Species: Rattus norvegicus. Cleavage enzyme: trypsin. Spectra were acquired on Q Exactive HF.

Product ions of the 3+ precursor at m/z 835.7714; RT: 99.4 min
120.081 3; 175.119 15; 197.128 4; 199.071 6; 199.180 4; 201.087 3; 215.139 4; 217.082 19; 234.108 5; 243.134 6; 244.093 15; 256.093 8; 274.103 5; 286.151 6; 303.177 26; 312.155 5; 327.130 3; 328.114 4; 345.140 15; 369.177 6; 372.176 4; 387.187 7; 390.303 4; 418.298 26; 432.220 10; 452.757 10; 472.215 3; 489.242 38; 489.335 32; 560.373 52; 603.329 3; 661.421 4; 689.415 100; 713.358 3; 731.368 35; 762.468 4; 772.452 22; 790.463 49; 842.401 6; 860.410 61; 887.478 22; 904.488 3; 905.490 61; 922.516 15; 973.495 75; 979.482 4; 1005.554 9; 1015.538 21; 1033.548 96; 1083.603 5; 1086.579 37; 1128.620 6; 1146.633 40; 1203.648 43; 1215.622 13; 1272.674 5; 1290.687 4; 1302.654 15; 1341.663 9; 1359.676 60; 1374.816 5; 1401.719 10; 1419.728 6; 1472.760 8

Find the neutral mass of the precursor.
The neutral mass is 2504.292 Da, from (m/z − 1.00728) × 3.

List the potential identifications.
{"[TMTpro]-IAAETDQIGSEIIEELGEQR": "secure"}

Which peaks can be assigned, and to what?
175.119 y1+, 199.071 int TD-H2O, 201.087 int AE, 215.139 int EI-CO, 217.082 int TD, 243.134 int EI, 244.093 int DQ, 256.093 int GSE-H2O, 274.103 int GSE, 286.151 y2-NH3+, 303.177 y2+, 327.130 int TDQ-H2O, 345.140 int TDQ, 372.176 int IEE, 387.187 int IGSE, 390.303 a1+, 418.298 b1+, 432.220 y3+, 472.215 y4-NH3+, 489.242 y4+, 489.335 b2+, 560.373 b3+, 661.421 a4+, 689.415 b4+, 713.358 y6-H2O+, 731.368 y6+, 762.468 a5+, 772.452 b5-H2O+, 790.463 b5+, 842.401 y7-H2O+, 860.410 y7+, 887.478 b6-H2O+, 905.490 b6+, 973.495 y8+, 1005.554 a7+, 1015.538 b7-H2O+, 1033.548 b7+, 1086.579 y9+, 1128.620 b8-H2O+, 1146.633 b8+, 1203.648 b9+, 1215.622 y10+, 1272.674 b10-H2O+, 1290.687 b10+, 1302.654 y11+, 1341.663 y12-H2O+, 1359.676 y12+, 1401.719 b11-H2O+, 1419.728 b11+, 1472.760 y13+

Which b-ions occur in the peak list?
b1, b2, b3, b4, b5, b6, b7, b8, b9, b10 and b11.

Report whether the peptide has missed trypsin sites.
No site was missed.